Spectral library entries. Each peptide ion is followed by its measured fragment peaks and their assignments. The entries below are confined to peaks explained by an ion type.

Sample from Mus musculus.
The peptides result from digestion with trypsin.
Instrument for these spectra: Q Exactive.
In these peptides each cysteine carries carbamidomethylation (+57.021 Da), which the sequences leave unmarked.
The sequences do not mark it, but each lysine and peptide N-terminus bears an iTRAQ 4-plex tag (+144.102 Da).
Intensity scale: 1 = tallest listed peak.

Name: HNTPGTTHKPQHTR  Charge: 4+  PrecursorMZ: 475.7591
110.071|0.60 [imm H]
127.086|0.03 [int(PG-CO)]
141.587|0.03 [b1++]
145.109|0.22 [tag ion]
155.081|0.08 [int(PG)]
158.092|0.03 [y1-NH3]
175.119|0.23 [y1]
198.609|0.14 [b2++]
211.118|0.03 [int(TH-CO)]
221.103|0.03 [int(TH-H2O)]
226.118|0.04 [int(PQ)]
239.113|0.11 [int(TH)]
240.128|0.05 [b3-H2O++]
249.132|0.06 [b3++]
254.173|0.03 [a1]
259.139|0.03 [y2-NH3]
276.166|0.09 [y2]
282.168|0.17 [b1]
319.671|0.05 [y5++]
326.168|0.03 [b5++]
363.177|0.06 [int(PQH)]
368.215|0.03 [a2]
370.255|0.06 [int(KP)]
396.208|0.14 [b2]
410.262|0.05 [int(HK)]
413.225|0.16 [y3]
455.770|0.21 [y6++]
479.248|0.25 [b3-H2O]
493.301|0.03 [int(THK-H2O)]
497.258|0.11 [b3]
511.312|0.03 [int(THK)]
524.257|0.05 [y4-NH3]
524.300|0.15 [y7++]
541.284|0.08 [y4]
565.818|0.03 [y8-H2O++]
574.824|0.09 [y8++]
594.313|0.03 [b4]
620.326|0.04 [y5-H2O]
621.310|0.12 [y5-NH3]
638.337|1.00 [y5]
644.852|0.04 [y10-H2O++]
651.334|0.03 [b5]
653.858|0.11 [y10++]
693.380|0.03 [y11-H2O++]
693.882|0.03 [y11-H2O++ iso1]
702.385|0.10 [y11++]
734.373|0.03 [b6-H2O]
766.433|0.10 [int(PGTTHK)]
893.508|0.05 [y6-NH3]
910.534|0.14 [y6]
1047.596|0.05 [y7]
Probability correct: 99%

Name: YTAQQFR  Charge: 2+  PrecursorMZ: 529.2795
101.071|0.12 [imm Q]
112.087|0.07 [imm R-NH3]
120.081|0.17 [imm F]
136.076|0.10 [imm Y]
145.108|0.53 [tag ion]
157.109|0.03 [y1-H2O]
158.092|0.26 [y1-NH3]
175.119|0.72 [y1]
200.103|0.10 [int(AQ)]
257.124|0.09 [int(QQ)]
280.178|0.15 [a1]
301.151|0.05 [int(TAQ)]
305.161|0.16 [y2-NH3]
308.173|0.24 [b1]
322.188|0.08 [y2]
328.161|0.07 [int(AQQ)]
409.220|0.08 [b2]
429.210|0.05 [int(TAQQ)]
433.219|0.08 [y3-NH3]
450.246|0.08 [y3]
452.263|0.04 [a3]
462.247|0.04 [b3-H2O]
480.258|0.23 [b3]
520.276|0.09 [prec-H2O++]
561.280|0.06 [y4-NH3]
578.305|0.15 [y4]
580.323|0.05 [a4]
608.316|0.21 [b4]
632.314|0.03 [y5-NH3]
649.342|0.36 [y5]
732.381|0.04 [y6-H2O]
736.376|0.10 [b5]
750.392|1.00 [y6]
Probability correct: 99%

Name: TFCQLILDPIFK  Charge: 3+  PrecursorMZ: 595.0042
101.071|0.02 [imm Q]
120.081|0.04 [imm F]
133.043|0.02 [imm C(cam)]
145.108|0.07 [tag ion]
183.149|0.25 [int(PI-CO)]
185.092|0.03 [int(DP-CO)]
199.181|0.05 [int(LI-CO)]
201.124|0.02 [int(LD-CO)]
211.144|0.09 [int(PI)]
213.087|0.03 [int(DP)]
227.176|0.03 [int(LI)]
229.118|0.03 [int(LD)]
246.157|0.04 [b1]
289.096|0.02 [int(CQ)]
291.215|0.42 [y1]
324.714|0.14 [y4++]
326.171|0.04 [int(LDP)]
342.202|0.03 [int(ILD)]
393.226|0.10 [b2]
438.283|1.00 [y2]
525.262|0.05 [a3]
551.368|0.23 [y3]
553.257|0.19 [b3]
648.421|0.83 [y4]
653.321|0.11 [a4]
681.315|0.93 [b4]
763.449|0.09 [y5]
766.405|0.12 [a5]
776.389|0.02 [b5-H2O]
777.375|0.02 [b5-NH3]
794.400|0.65 [b5]
876.533|0.06 [y6]
879.491|0.02 [a6]
907.485|0.14 [b6]
1135.599|0.03 [b8]
Probability correct: 99%

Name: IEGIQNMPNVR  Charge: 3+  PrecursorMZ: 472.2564
101.071|0.12 [imm Q]
102.055|0.10 [imm E]
104.053|0.18 [imm M]
145.109|0.18 [tag ion]
158.092|0.11 [y1-NH3]
175.119|0.68 [y1]
230.198|0.06 [a1]
243.146|0.05 [y4++]
258.193|0.12 [b1]
274.188|0.05 [y2]
311.171|0.06 [int(PNV)]
359.241|0.16 [a2]
371.204|0.06 [y3-NH3]
387.236|0.11 [b2]
388.231|0.11 [y3]
444.258|0.53 [b3]
468.255|0.12 [y4-NH3]
485.283|1.00 [y4]
529.347|0.20 [a4]
557.342|0.33 [b4]
616.325|0.10 [y5]
657.406|0.14 [a5]
685.401|0.20 [b5]
713.341|0.05 [y6-NH3]
730.368|0.17 [y6]
799.444|0.16 [b6]
Probability correct: 99%